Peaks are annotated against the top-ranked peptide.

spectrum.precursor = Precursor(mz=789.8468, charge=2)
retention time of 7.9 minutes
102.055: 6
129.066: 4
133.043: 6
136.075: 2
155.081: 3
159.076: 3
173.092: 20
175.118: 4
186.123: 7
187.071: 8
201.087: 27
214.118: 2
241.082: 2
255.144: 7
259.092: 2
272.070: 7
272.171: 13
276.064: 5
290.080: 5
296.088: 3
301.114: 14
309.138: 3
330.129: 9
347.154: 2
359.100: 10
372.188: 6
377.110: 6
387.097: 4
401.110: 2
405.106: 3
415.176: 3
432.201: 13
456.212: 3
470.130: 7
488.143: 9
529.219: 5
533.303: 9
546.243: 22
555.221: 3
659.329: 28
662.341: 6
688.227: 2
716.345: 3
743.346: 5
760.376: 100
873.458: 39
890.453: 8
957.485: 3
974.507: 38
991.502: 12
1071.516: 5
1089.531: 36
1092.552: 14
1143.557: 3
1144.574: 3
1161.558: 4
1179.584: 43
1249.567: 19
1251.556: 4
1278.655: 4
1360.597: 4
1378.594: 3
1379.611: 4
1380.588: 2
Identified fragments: E immonium = 102.055 | C(cam) immonium = 133.043 | a2 = 173.092 | y1 = 175.118 | b2 = 201.087 | EE-H2O internal = 241.082 | y2-NH3 = 255.144 | EE internal = 259.092 | EC(cam)-H2O internal = 272.070 | y2 = 272.171 | C(cam)D internal = 276.064 | EC(cam) internal = 290.080 | b3 = 330.129 | C(cam)DT-H2O internal = 359.100 | C(cam)DT internal = 377.110 | EC(cam)D-H2O internal = 387.097 | EC(cam)D internal = 405.106 | y3-NH3 = 415.176 | y3 = 432.201 | y4-NH3 = 529.219 | y4 = 546.243 | y5 = 659.329 | b6-H2O = 688.227 | y6-NH3 = 743.346 | y6 = 760.376 | y7 = 873.458 | y8-NH3 = 957.485 | y8 = 974.507 | y9-H2O = 1071.516 | y9 = 1089.531 | y10 = 1249.567 | y11-H2O = 1360.597 | y11 = 1378.594
Hits:
- AEEC(cam)DTITLNC(cam)PR (firm)
Formula: C62H103N19O25S2; Calculated monoisotopic mass: 1577.6814 Da; Matched intensity: 70%; Neutral mass: 1577.679 Da; Residues the ladder does not order: A1-E2

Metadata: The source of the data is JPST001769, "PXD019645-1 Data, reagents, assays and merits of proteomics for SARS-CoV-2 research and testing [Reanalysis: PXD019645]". Digestion was done with trypsin. The data come from Orbitrap Fusion Lumos.